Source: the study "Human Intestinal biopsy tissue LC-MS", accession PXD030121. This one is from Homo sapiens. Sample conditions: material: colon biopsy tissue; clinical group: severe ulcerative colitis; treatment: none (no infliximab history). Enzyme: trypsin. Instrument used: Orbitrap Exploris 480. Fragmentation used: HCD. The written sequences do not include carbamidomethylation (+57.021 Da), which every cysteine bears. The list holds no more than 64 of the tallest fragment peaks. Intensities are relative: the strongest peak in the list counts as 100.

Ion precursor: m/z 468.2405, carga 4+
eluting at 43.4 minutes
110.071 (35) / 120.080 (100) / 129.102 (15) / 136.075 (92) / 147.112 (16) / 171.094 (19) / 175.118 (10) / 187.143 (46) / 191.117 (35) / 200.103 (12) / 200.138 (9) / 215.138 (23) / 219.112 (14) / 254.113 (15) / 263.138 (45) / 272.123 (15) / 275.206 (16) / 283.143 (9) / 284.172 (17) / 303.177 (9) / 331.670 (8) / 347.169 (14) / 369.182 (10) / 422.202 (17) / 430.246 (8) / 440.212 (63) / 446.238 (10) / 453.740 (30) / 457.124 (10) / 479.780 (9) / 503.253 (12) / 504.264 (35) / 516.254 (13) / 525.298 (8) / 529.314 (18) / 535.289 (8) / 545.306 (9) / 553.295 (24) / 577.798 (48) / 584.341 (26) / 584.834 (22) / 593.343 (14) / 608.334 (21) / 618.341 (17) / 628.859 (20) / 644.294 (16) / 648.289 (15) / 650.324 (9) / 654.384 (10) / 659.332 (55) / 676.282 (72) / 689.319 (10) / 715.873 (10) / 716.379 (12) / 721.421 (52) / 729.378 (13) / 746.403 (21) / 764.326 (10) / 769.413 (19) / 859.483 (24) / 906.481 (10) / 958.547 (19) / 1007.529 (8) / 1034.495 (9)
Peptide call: PSSPALYFTHDASLVHK, firm
Formula: C86H128N22O25 | Explained intensity: 49% | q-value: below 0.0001 | Protein: TSC22 domain family protein 4 (TSC22D4, Q9Y3Q8) | Organism: Homo sapiens
Explained peaks:
  120.080 imm(F)
  136.075 imm(Y)
  440.212 b5
  659.332 y11^2
  577.798 y10^2
  110.071 imm(H)
  504.264 y9^2
  453.740 y8^2
  553.295 b6
  769.413 y7
  422.202 b5-H2O
  284.172 y2
  644.294 b12^2
  147.112 y1
  129.102 y1-H2O
  272.123 b3
  254.113 b3-H2O
  716.379 y12^2 iso1
  369.182 b4
  906.481 y8
  715.873 y12^2
  654.384 y6
  650.324 y11-H2O^2
  535.289 b6-H2O
  525.298 a6
  1007.529 y9